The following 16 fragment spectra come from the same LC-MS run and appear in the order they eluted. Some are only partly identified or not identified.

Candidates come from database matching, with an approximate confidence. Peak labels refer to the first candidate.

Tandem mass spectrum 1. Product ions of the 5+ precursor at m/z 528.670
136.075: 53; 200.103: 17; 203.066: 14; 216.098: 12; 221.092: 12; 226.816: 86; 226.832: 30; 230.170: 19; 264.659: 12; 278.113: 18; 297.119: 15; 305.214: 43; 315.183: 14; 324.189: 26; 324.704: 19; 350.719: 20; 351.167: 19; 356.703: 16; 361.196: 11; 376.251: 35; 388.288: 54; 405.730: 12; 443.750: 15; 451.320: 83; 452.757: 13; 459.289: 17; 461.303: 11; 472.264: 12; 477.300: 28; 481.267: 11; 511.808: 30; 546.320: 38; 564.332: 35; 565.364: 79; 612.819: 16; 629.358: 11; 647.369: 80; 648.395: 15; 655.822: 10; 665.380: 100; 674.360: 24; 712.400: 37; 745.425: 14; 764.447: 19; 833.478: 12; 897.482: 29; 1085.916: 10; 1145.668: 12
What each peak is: {"451.320": "y1 +K(+304.21)", "565.364": "y2 +N", "712.400": "y3 +M(+15.99)", "356.703": "y3++", "897.482": "y5 +GQ", "376.251": "b1 +(+304.21)-A", "477.300": "b2 +T", "564.332": "b3 +S", "665.380": "b4 +T", "764.447": "b5 +V", "324.704": "y3-CH4SO++", "833.478": "y5-CH4SO", "459.289": "b2-H2O", "546.320": "b3-H2O", "647.369": "b4-H2O", "200.103": "int(AQ)", "203.066": "int(SD)", "216.098": "int(QS)", "221.092": "int(GY)", "278.113": "int(GGY)", "136.075": "imm(Y)", "305.214": "whole tag"}
Top candidate: (+304.21)-ATSTVTGGYAQSDAQGQM(+15.99)NK(+304.21)
Confidence: very likely

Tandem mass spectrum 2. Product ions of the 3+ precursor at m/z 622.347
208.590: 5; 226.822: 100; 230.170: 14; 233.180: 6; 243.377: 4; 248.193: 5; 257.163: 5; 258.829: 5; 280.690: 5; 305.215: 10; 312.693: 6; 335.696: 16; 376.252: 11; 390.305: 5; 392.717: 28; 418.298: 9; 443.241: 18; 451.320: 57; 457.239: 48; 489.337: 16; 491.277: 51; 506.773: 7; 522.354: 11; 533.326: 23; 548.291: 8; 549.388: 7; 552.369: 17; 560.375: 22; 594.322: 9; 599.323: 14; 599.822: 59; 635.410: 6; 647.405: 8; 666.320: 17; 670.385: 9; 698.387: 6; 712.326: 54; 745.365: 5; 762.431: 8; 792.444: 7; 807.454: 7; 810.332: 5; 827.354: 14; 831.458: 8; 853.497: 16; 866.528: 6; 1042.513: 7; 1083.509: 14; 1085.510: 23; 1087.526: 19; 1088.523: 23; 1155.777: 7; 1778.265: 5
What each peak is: {"451.320": "y1 +K(+304.21)", "522.354": "y2 +A", "853.497": "y5 +TET", "418.298": "b1 +(+304.21)-L", "533.326": "b2 +S(+27.99)", "670.385": "b3 +H", "335.696": "b3++", "392.717": "b4++ +N", "457.239": "b5++ +E", "506.773": "b6++ +V", "548.291": "b7-H2O++", "390.305": "a1", "305.215": "whole tag"}
Top candidate: (+304.21)-LS(+27.99)HNEVTETAK(+304.21)
Confidence: very likely

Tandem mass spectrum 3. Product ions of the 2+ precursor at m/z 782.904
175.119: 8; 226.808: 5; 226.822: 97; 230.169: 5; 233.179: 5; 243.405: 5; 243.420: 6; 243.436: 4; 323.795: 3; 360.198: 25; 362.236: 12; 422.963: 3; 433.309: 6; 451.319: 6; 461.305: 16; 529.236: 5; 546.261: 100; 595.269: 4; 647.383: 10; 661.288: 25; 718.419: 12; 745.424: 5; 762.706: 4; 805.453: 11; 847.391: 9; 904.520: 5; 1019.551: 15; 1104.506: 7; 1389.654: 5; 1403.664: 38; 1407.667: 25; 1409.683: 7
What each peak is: {"175.119": "y1 +R", "360.198": "y3 +GQ", "546.261": "y5 +GE", "661.288": "y6 +N(+0.98)", "847.391": "y8 +SV", "1104.506": "y10 +WA", "362.236": "b1 +(+304.21)-G", "461.305": "b2 +V", "647.383": "b3 +W", "718.419": "b4 +A", "805.453": "b5 +S", "904.520": "b6 +V", "1019.551": "b7 +N(+0.98)", "529.236": "y5-NH3", "433.309": "a2"}
Top candidate: (+304.21)-GVWASVN(+0.98)GEGQR
Confidence: near certain

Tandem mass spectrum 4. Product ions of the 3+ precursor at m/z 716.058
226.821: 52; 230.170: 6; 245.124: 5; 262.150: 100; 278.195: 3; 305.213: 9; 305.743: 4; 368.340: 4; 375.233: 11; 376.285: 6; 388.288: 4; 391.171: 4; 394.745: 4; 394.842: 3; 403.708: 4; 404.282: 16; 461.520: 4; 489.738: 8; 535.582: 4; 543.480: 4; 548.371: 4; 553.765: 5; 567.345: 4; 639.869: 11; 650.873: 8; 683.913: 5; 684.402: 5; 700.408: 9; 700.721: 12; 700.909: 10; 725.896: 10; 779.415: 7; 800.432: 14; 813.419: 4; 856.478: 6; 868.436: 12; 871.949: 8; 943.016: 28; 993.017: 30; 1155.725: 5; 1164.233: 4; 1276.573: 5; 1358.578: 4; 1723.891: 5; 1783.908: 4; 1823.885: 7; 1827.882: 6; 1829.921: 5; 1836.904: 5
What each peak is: {"262.150": "y2 +SR", "639.869": "y9++", "725.896": "y11++ +GD", "871.949": "y13++ +YE", "404.282": "b1 +(+304.21)-V", "567.345": "b2 +Y", "868.436": "b5 +EGD", "650.873": "b6++ +K(+304.21)", "700.408": "b7++ +V", "943.016": "b12++", "245.124": "y2-NH3", "376.285": "a1", "305.213": "whole tag", "700.909": "b7++ iso1"}
Top candidate: (+304.21)-VYEGDK(+304.21)VVT(+27.99)AADSR
Confidence: very likely

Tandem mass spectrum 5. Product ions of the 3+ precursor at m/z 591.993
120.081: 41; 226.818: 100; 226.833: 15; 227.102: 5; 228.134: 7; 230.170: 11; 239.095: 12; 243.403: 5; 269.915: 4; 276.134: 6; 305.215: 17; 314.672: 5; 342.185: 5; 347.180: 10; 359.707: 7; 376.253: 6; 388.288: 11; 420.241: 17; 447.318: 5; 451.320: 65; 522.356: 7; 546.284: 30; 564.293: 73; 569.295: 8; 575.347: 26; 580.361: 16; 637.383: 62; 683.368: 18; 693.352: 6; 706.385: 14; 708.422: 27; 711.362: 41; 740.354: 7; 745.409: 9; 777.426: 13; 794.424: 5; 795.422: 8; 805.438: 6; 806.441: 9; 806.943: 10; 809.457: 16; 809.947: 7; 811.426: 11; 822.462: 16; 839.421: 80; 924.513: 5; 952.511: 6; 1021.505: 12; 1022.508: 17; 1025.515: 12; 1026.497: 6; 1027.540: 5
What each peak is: {"451.320": "y1 +K(+304.21)", "580.361": "y2 +E", "637.383": "y3 +G", "708.422": "y4 +A", "822.462": "y5 +N", "420.241": "b1 +(+304.21)-N(+0.98)", "564.293": "b3 +GS", "711.362": "b4 +F", "839.421": "b5 +Q", "952.511": "b6 +I", "805.438": "y5-NH3", "546.284": "b3-H2O", "693.352": "b4-H2O", "683.368": "a4", "811.426": "a5", "924.513": "a6", "228.134": "int(IN)", "276.134": "int(FQ)", "120.081": "imm(F)", "305.215": "whole tag"}
Top candidate: (+304.21)-N(+0.98)GSFQINAGEK(+304.21)
Confidence: near certain

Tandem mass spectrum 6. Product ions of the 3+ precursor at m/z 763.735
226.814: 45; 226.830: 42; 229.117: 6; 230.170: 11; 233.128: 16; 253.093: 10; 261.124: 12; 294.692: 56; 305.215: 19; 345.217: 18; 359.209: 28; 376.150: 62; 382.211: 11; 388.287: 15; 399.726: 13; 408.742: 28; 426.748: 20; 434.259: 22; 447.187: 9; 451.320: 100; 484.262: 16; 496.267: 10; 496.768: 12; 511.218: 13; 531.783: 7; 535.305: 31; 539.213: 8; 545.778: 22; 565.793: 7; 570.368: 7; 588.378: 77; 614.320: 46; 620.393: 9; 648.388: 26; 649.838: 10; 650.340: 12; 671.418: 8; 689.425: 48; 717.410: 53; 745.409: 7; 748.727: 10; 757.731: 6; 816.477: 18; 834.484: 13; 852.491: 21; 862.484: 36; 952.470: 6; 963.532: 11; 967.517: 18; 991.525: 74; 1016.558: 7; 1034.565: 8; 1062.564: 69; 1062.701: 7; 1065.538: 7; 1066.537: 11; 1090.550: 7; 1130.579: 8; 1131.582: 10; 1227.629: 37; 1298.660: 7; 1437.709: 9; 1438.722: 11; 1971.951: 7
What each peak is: {"451.320": "y1 +K(+304.21)", "588.378": "y2 +H", "294.692": "y2++", "689.425": "y3 +T", "345.217": "y3++", "852.491": "y4 +Y", "426.748": "y4++", "967.517": "y5 +D", "484.262": "y5++", "1130.579": "y6 +Y", "565.793": "y6++", "1227.629": "y7 +P", "614.320": "y7++", "1298.660": "y8 +A", "649.838": "y8++", "434.259": "b1 +(+304.21)-E", "535.305": "b2 +T", "648.388": "b3 +I", "862.484": "b5 +S(+27.99)V", "991.525": "b6 +E", "1062.564": "b7 +A", "1437.709": "b10 +PYD", "570.368": "y2-H2O", "671.418": "y3-H2O", "834.484": "y4-H2O", "745.409": "b4-H2O", "620.393": "a3", "963.532": "a6", "1034.565": "a7", "757.731": "p-H2O+++", "229.117": "int(IS(+27.99))", "233.128": "int(PY-CO)", "261.124": "int(PY)", "376.150": "int(PYD)", "447.187": "int(APYD)", "539.213": "int(PYDY)", "305.215": "whole tag", "650.340": "y8++ iso1", "1131.582": "y6 iso1", "1438.722": "b10 iso1"}
Top candidate: (+304.21)-ETIS(+27.99)VEAPYDYTHK(+304.21)
Confidence: likely

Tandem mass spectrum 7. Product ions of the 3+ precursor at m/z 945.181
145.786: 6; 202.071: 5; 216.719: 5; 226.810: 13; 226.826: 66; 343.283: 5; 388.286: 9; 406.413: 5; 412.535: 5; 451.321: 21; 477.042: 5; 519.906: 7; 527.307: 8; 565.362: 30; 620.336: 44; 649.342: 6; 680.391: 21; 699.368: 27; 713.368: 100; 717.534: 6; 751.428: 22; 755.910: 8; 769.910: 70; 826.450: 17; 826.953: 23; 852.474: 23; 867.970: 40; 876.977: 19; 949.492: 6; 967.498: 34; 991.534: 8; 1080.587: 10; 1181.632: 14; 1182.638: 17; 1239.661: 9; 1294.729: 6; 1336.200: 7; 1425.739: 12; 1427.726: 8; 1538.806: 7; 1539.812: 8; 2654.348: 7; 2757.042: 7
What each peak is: {"451.321": "y1 +K(+304.21)", "565.362": "y2 +N", "680.391": "y3 +D", "751.428": "y4 +A", "852.474": "y5 +T", "967.498": "y6 +D", "1080.587": "y7 +I", "1181.632": "y8 +T", "1294.729": "y9 +I", "527.307": "b6++", "1239.661": "b8 +AD", "620.336": "b8++", "1425.739": "b10 +GE", "713.368": "b10++", "1538.806": "b11 +L", "769.910": "b11++", "826.450": "b12++ +I", "876.977": "b13++ +T", "949.492": "y6-H2O", "867.970": "b13-H2O++", "826.953": "b12++ iso1", "1182.638": "y8 iso1", "1539.812": "b11 iso1"}
Top candidate: (+304.21)-RLYTTNADGELITIDTADNK(+304.21) selected as M+1
Confidence: near certain

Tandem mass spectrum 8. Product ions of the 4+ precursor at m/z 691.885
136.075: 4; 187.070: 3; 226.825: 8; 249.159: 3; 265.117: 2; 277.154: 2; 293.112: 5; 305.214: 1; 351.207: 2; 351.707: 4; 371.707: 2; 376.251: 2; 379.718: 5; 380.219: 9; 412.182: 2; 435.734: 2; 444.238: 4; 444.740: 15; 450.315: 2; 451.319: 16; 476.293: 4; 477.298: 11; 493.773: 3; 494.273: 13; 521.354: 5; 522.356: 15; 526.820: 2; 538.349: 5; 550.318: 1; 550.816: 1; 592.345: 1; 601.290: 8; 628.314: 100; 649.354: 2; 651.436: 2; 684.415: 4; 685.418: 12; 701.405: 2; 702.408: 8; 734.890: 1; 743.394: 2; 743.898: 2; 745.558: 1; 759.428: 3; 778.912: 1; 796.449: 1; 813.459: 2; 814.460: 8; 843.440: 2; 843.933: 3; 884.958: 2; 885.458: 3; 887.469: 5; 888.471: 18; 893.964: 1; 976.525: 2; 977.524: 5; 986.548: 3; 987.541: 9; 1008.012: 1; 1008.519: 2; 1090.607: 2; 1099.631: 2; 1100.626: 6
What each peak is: {"451.319": "y1 +K(+304.21)", "538.349": "y2 +S", "651.436": "y3 +L", "526.820": "b4++", "649.354": "b6++ +MN", "743.394": "b8++ +TS", "778.912": "b9++ +A", "843.440": "b10++ +E", "893.964": "b11++ +T", "1008.012": "b13++ +ID", "734.890": "b8-NH3++", "884.958": "b11-H2O++", "885.458": "b11-NH3++", "305.214": "whole tag", "743.898": "b8++ iso1", "1008.519": "b13++ iso1"}
Top candidate: (+304.21)-EK(+304.21)GQ(+0.98)MNTSAETIDVLSK(+304.21)
Confidence: toss-up
Other possibilities: (+304.21)-EK(+304.21)GQMN(+0.98)TSAETIDVLSK(+304.21) - toss-up

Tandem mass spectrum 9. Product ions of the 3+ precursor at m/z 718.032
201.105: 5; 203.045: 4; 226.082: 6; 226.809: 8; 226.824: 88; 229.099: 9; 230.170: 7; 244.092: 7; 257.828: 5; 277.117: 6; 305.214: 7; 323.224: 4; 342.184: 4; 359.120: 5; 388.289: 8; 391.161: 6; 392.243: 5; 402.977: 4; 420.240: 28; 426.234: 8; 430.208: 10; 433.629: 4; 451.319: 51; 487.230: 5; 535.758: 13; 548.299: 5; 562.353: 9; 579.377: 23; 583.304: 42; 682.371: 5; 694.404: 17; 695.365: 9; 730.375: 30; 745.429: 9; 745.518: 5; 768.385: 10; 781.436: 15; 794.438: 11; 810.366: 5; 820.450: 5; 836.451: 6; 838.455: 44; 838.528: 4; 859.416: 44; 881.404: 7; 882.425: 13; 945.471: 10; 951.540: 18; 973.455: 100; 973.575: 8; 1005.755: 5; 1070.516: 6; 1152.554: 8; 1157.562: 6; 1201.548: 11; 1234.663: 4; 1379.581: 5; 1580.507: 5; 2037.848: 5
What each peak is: {"451.319": "y1 +K(+304.21)", "579.377": "y2 +Q", "694.404": "y3 +D", "781.436": "y4 +S", "838.455": "y5 +G", "951.540": "y6 +I", "420.240": "b1 +(+304.21)-N(+0.98)", "583.304": "b2 +Y", "730.375": "b3 +F", "859.416": "b4 +E", "973.455": "b5 +N", "1070.516": "b6 +P", "1201.548": "b7 +M", "562.353": "y2-NH3", "820.450": "y5-H2O", "392.243": "a1", "201.105": "int(PM-CO)", "226.082": "int(EN-H2O)", "229.099": "int(PM)", "244.092": "int(EN)", "277.117": "int(FE)", "342.184": "int(PMI)", "391.161": "int(FEN)", "305.214": "whole tag"}
Top candidate: (+304.21)-N(+0.98)YFENPMIGSDQK(+304.21)
Confidence: near certain

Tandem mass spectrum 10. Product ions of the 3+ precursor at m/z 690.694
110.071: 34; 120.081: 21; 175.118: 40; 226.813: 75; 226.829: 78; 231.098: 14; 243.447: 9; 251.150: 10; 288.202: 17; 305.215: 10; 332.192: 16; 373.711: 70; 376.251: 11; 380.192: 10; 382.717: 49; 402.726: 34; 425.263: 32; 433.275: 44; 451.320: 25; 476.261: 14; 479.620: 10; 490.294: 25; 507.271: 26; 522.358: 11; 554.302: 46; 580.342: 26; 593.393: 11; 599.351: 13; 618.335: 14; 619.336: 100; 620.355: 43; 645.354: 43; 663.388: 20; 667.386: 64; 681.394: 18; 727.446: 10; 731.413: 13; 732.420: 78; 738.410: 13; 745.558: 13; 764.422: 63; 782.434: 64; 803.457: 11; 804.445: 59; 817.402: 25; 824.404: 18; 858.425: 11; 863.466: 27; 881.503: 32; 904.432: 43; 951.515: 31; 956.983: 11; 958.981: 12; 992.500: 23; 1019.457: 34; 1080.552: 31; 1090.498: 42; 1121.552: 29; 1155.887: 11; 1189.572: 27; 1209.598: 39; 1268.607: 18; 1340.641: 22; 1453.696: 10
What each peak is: {"175.118": "y1 +R", "288.202": "y2 +I", "645.354": "y5 +IES(+27.99)", "817.402": "y7 +GD", "904.432": "y8 +S", "1019.457": "y9 +D", "1090.498": "y10 +A", "1189.572": "y11 +V", "433.275": "b1 +(+304.21)-Q", "580.342": "b2 +F", "681.394": "b3 +T", "782.434": "b4 +T", "881.503": "b5 +V", "764.422": "b4-H2O", "120.081": "imm(F)", "305.215": "whole tag"}
Top candidate: (+304.21)-QFTTVVADSGDIES(+27.99)IR
Confidence: very likely

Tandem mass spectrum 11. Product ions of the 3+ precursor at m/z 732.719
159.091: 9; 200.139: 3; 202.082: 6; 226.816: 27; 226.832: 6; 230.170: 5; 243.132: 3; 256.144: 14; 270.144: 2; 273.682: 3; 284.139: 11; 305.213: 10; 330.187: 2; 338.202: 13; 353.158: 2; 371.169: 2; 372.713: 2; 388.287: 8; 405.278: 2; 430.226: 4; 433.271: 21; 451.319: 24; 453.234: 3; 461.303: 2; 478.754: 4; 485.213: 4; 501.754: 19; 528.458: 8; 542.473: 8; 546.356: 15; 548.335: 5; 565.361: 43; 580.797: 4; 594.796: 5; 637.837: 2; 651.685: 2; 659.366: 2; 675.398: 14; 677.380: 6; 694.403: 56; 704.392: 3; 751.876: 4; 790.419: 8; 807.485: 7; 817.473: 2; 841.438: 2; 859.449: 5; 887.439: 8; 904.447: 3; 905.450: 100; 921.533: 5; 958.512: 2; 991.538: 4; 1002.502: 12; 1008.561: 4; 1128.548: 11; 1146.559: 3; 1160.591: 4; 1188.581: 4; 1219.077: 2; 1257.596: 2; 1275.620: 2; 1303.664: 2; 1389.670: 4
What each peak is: {"451.319": "y1 +K(+304.21)", "565.361": "y2 +N", "694.403": "y3 +E", "807.485": "y4 +I", "921.533": "y5 +N", "1008.561": "y6 +S", "433.271": "b1 +(+304.21)-Q", "546.356": "b2 +L", "675.398": "b3 +E", "790.419": "b4 +S(+27.99)", "905.450": "b5 +D", "1002.502": "b6 +P", "1188.581": "b7 +W", "1275.620": "b8 +S", "548.335": "y2-NH3", "677.380": "y3-NH3", "991.538": "y6-NH3", "637.837": "y8-NH3++", "887.439": "b5-H2O", "1257.596": "b8-H2O", "405.278": "a1", "1160.591": "a7", "202.082": "int(SN)", "243.132": "int(LE)", "256.144": "int(PW-CO)", "284.139": "int(PW)", "353.158": "int(PWS-H2O)", "371.169": "int(PWS)", "485.213": "int(PWSN)", "159.091": "imm(W)", "305.213": "whole tag"}
Top candidate: (+304.21)-QLES(+27.99)DPWSNIENK(+304.21)
Confidence: very likely

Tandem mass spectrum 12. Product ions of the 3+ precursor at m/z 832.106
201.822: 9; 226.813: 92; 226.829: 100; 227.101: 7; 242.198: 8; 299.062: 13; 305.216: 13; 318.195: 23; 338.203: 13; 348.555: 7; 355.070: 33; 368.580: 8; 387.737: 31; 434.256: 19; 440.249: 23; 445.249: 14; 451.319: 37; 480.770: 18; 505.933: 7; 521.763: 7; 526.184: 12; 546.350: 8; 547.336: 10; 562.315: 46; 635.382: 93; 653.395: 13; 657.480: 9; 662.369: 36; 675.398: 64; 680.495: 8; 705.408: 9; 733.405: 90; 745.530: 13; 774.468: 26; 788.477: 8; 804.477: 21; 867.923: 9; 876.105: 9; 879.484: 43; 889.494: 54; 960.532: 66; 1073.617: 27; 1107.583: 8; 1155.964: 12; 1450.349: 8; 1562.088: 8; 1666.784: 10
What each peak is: {"451.319": "y1 +K(+304.21)", "653.395": "y2 +W(+15.99)", "879.484": "y4 +PE", "440.249": "y4++", "1107.583": "y6 +NN", "562.315": "b3 +(+304.21)-AAD", "675.398": "b4 +L", "774.468": "b5 +V", "889.494": "b6 +D", "960.532": "b7 +A", "1073.617": "b8 +L", "635.382": "y2-H2O", "305.216": "whole tag"}
Top candidate: (+304.21)-AADLVDALGQENNPEW(+15.99)K(+304.21)
Confidence: likely

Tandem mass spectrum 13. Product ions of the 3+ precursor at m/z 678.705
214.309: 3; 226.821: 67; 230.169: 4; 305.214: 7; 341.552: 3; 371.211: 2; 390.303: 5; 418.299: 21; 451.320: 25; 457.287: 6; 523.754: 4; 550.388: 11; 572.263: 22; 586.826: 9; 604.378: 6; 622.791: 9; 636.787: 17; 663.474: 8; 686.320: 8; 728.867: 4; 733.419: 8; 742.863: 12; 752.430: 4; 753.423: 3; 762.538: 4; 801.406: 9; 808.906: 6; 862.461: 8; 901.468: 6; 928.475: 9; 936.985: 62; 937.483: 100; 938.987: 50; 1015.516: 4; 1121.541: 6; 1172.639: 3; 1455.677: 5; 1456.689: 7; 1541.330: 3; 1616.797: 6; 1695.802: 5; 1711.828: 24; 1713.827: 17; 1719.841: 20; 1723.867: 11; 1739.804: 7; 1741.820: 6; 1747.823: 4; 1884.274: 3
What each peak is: {"451.320": "y1 +K(+304.21)", "550.388": "y2 +V", "663.474": "y3 +L", "762.538": "y4 +V", "457.287": "y5++ +E(+21.98)", "1172.639": "y8 +GSD", "586.826": "y8++", "1616.797": "y11 +WEE", "808.906": "y11++", "418.299": "b1 +(+304.21)-I", "604.378": "b2 +W", "733.419": "b3 +E", "862.461": "b4 +E", "1121.541": "b7 +GSD", "901.468": "b5-H2O", "390.303": "a1", "305.214": "whole tag"}
Top candidate: (+304.21)-IWEEGSDEVLVK(+304.21) with a sodium ion in place of a proton (+21.982 Da); the site is not settled
Confidence: very likely

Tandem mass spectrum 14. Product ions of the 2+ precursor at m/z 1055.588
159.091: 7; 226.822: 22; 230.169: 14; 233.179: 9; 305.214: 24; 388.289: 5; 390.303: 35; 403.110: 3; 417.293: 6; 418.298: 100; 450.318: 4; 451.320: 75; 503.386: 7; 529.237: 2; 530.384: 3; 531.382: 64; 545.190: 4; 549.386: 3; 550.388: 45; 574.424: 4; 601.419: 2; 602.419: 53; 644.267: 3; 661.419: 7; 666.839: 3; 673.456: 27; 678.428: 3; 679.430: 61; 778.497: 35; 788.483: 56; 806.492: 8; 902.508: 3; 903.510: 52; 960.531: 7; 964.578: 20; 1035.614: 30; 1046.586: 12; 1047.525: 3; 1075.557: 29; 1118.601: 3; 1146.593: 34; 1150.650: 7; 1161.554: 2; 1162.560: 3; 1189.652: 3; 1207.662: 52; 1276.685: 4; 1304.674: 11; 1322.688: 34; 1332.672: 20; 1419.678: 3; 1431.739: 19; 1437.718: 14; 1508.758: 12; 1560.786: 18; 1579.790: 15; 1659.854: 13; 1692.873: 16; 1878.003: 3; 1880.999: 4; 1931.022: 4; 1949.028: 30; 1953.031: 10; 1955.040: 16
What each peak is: {"451.320": "y1 +K(+304.21)", "550.388": "y2 +V", "679.430": "y3 +E", "778.497": "y4 +V", "964.578": "y5 +W", "1035.614": "y6 +A", "1150.650": "y7 +D", "1207.662": "y8 +G", "1322.688": "y9 +N(+0.98)", "1437.718": "y10 +D", "1508.758": "y11 +A", "1579.790": "y12 +A", "1692.873": "y13 +I", "418.298": "b1 +(+304.21)-I", "531.382": "b2 +I", "602.419": "b3 +A", "673.456": "b4 +A", "788.483": "b5 +D", "903.510": "b6 +N(+0.98)", "960.531": "b7 +G", "1075.557": "b8 +D", "1146.593": "b9 +A", "1332.672": "b10 +W", "1431.739": "b11 +V", "1560.786": "b12 +E", "1659.854": "b13 +V", "661.419": "y3-H2O", "1189.652": "y8-H2O", "1304.674": "y9-H2O", "390.303": "a1", "503.386": "a2", "574.424": "a3", "1118.601": "a9", "1046.586": "p-H2O++", "403.110": "int(DN(+0.98)GD)", "159.091": "imm(W)", "305.214": "whole tag"}
Top candidate: (+304.21)-IIAADN(+0.98)GDAWVEVK(+304.21)
Confidence: near certain

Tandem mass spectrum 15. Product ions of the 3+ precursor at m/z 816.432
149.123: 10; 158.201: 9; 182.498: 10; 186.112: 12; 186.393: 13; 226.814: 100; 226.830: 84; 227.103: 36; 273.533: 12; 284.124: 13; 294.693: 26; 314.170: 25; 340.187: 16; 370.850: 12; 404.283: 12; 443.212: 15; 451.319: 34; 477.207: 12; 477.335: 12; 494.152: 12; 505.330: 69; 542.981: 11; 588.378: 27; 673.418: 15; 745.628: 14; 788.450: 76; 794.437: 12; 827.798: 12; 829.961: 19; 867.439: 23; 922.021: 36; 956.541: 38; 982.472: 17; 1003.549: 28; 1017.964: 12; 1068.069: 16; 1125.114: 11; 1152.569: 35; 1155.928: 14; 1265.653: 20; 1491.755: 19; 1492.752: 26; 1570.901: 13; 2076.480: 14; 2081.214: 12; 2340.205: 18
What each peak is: {"340.187": "y5++", "867.439": "y7 +TS", "982.472": "y8 +D", "1152.569": "y10 +GL", "1265.653": "y11 +L", "1491.755": "y13 +PE", "505.330": "b2 +(+304.21)-SI", "673.418": "b4 +PA", "788.450": "b5 +D", "956.541": "b7 +PA", "1068.069": "b18++", "1125.114": "b19-NH3++", "477.335": "a2", "284.124": "int(PAD)", "1492.752": "y13 iso1"}
Top candidate: (+304.21)-SIPADPAPELGLDTSRPIMY
Confidence: near certain

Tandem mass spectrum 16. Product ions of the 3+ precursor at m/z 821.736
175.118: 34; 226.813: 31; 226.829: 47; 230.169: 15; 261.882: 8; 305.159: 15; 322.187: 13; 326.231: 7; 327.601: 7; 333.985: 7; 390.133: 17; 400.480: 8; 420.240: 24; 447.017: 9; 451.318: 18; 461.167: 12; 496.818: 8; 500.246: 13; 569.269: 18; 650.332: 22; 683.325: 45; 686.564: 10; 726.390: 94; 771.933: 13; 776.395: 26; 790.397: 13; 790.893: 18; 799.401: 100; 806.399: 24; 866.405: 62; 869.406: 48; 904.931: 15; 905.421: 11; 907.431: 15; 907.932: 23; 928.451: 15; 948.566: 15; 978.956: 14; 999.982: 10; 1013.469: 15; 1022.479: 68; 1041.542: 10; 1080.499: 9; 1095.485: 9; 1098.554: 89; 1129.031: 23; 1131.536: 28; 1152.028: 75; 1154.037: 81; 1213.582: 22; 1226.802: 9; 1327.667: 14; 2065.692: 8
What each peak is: {"175.118": "y1 +R", "322.187": "y2 +F", "726.390": "y6", "928.451": "y8 +SD", "1041.542": "y9 +L", "1098.554": "y10 +G", "1213.582": "y11 +D", "799.401": "y14++ +S(+27.99)RL", "907.431": "y16++ +TD", "1022.479": "y18++ +TE", "420.240": "b1 +(+304.21)-D", "650.332": "b3 +TE", "866.405": "b5 +TD", "569.269": "b7++ +S(+27.99)R", "683.325": "b9++ +LD", "869.406": "b13++", "904.931": "b14++ +A", "305.159": "y2-NH3", "790.397": "y14-H2O++", "790.893": "y14-NH3++", "1013.469": "b16-NH3++", "500.246": "int(DS(+27.99)RL)", "907.932": "y16++ iso1"}
Top candidate: (+304.21)-DTETDS(+27.99)RLDGLSDAFSVFR
Confidence: very likely

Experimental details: The digestion used trypsin. Source instrument: Orbitrap Fusion Lumos.